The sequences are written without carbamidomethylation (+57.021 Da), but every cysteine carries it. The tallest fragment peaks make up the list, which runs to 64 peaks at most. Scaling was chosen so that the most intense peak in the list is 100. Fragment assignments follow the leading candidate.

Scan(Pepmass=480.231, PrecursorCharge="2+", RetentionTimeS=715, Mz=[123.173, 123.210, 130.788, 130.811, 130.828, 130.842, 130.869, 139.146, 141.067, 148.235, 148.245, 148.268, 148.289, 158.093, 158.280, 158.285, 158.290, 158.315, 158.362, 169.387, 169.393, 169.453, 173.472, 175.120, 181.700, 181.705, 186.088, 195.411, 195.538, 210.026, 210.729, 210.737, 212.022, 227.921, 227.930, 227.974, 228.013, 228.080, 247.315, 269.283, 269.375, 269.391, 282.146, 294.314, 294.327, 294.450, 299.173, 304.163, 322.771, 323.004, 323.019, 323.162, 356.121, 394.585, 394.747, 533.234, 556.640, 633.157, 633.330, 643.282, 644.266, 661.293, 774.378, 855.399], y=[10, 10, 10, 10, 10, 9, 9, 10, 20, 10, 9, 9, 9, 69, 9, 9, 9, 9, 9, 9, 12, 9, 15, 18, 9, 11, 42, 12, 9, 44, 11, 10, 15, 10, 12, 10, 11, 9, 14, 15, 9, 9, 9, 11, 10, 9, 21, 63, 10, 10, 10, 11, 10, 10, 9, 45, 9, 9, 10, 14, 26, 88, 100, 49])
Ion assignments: {"y6": 774.378, "y5": 661.293, "a2": 158.093, "y2": 304.163, "y4": 533.234, "b2": 186.088, "y5-NH3": 644.266, "b3": 299.173, "y1": 175.120, "y5-H2O": 643.282, "b3-NH3": 282.146}
Assignment: NALQNDER 99%
Elemental formula: C37H62N14O16 | Intensity explained: 44% | Cleavages seen: 5 of 7 | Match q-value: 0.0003 | Protein's organism: Kuenenia stuttgartiensis | Peptide ends: one end was not made by the enzyme | Order not fixed by the main ion series: N1-A2, N5-D6

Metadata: Sample organism: Candidatus Kuenenia stuttgartensis. Recorded for this sample: run type: fraction series; strain: CSTR1; material: cell extract; extract: size exclusion fraction F17 (0.5 mL); fraction: F17. Peptides were produced with trypsin as the protease. Instrument: Orbitrap Fusion (fragmentation by HCD).